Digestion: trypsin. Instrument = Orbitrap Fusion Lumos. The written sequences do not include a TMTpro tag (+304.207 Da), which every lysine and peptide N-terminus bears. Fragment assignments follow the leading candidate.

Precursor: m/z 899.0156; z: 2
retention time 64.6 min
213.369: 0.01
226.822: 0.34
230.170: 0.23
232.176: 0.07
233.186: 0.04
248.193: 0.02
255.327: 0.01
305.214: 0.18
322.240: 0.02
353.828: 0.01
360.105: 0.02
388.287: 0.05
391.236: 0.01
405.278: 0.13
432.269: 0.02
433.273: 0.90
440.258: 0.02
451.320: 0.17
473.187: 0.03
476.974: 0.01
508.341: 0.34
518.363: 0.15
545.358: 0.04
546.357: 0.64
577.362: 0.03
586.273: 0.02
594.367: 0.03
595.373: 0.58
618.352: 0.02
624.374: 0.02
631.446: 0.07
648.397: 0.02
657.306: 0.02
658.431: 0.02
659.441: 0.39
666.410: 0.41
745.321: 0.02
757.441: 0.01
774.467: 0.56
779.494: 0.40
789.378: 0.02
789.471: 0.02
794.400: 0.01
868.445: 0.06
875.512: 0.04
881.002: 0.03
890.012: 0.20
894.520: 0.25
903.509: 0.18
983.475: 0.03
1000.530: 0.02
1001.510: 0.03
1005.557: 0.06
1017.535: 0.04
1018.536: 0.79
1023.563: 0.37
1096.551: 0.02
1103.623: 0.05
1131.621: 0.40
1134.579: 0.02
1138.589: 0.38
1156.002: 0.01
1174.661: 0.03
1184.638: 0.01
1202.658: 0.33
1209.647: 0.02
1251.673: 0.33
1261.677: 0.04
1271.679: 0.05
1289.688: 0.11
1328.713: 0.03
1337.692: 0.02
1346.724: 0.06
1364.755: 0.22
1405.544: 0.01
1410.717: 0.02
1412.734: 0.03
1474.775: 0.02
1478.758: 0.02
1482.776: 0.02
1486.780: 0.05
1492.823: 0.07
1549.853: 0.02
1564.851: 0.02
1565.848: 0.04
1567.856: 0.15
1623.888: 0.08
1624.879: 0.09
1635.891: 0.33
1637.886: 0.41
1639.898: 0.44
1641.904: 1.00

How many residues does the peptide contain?
Residues: 11.

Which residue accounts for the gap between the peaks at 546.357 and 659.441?
Subtraction gives 113.084, which matches the residue mass of leucine or isoleucine (L/I) (113.084).

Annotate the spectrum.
[(451.320, "y1 +K"), (508.341, "y2 +G"), (595.373, "y3 +S"), (666.410, "y4 +A"), (779.494, "y5 +L"), (894.520, "y6 +D"), (1023.563, "y7 +E"), (1138.589, "y8 +D"), (1251.673, "y9 +I"), (1364.755, "y10 +I"), (433.273, "b1 +Q"), (546.357, "b2 +I"), (659.441, "b3 +I"), (774.467, "b4 +D"), (903.509, "b5 +E"), (1018.536, "b6 +D"), (1131.621, "b7 +L"), (1202.658, "b8 +A"), (1289.688, "b9 +S"), (577.362, "y3-H2O"), (648.397, "y4-H2O"), (1005.557, "y7-H2O"), (757.441, "b4-NH3"), (1000.530, "b6-H2O"), (1001.510, "b6-NH3"), (1184.638, "b8-H2O"), (1271.679, "b9-H2O"), (1328.713, "b10-H2O"), (405.278, "a1"), (518.363, "a2"), (631.446, "a3"), (875.512, "a5"), (1103.623, "a7"), (1174.661, "a8"), (890.012, "parent-H2O²⁺"), (360.105, "internal DED"), (473.187, "internal IDED"), (305.214, "tag ion")]

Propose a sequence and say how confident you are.
#1 QIIDEDLASGK: 99%

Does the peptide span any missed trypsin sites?
None present.

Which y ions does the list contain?
y1, y2, y3, y4, y5, y6, y7, y8, y9 and y10.